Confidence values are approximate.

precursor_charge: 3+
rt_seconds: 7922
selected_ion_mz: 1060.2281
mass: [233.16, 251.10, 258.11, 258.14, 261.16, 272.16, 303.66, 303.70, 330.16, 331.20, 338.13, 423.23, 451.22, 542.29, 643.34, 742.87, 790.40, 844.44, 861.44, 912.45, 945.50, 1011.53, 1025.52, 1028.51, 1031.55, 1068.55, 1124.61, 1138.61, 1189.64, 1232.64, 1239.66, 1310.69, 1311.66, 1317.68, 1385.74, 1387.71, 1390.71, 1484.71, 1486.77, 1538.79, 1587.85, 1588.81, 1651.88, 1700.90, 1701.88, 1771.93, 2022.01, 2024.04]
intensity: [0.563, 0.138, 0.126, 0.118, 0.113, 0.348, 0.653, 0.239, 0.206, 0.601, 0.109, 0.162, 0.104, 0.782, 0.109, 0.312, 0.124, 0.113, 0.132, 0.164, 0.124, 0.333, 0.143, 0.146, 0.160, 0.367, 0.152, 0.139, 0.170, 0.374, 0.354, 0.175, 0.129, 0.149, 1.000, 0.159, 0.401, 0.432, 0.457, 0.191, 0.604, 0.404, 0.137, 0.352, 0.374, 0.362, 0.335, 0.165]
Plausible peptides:
- SLAEGSGLSEIISYALTTPEKAVAFTPNPSK, 0.90
Modifications: none
Formula: C142H228N34O48
Precursor mass error: +5.6 ppm
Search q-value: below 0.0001
From protein: Phenylalanine--tRNA ligase beta subunit (pheT, A0AAX1K3I1)
Position in protein: 505-535
Measured neutral mass: 3177.662 Da
Order not shown by the fragments: S1-A3, E4-S6, G7-L8, S9-E10, S13-Y14, P19-K21, A22-V23, P27-N28, P29-K31
Peak annotations:
* 251.10 = internal SY
* 258.11 = internal AEG
* 258.14 = internal EK
* 272.16 = b3+
* 330.16 = internal LSE
* 331.20 = y3+
* 542.29 = y5+
* 643.34 = y6+
* 790.40 = y7+
* 861.44 = y8+
* 1011.53 = y19++
* 1031.55 = y10+
* 1124.61 = y21++
* 1232.64 = y23++
* 1310.69 = b26-NH3++
* 1317.68 = y25++
* 1385.74 = y13+
* 1486.77 = y14+
* 1587.85 = y15+
* 1700.90 = y16+
* 1771.93 = y17+

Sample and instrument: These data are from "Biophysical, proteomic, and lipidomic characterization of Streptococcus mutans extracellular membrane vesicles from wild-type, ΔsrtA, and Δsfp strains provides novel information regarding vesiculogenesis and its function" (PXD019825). organism=Streptococcus mutans serotype C. Conditions of this sample: material: cytoplasmic membrane; medium: Terleckyj defined medium; genotype: wild type. Proteolysis was carried out with trypsin. Acquired on Q Exactive HF.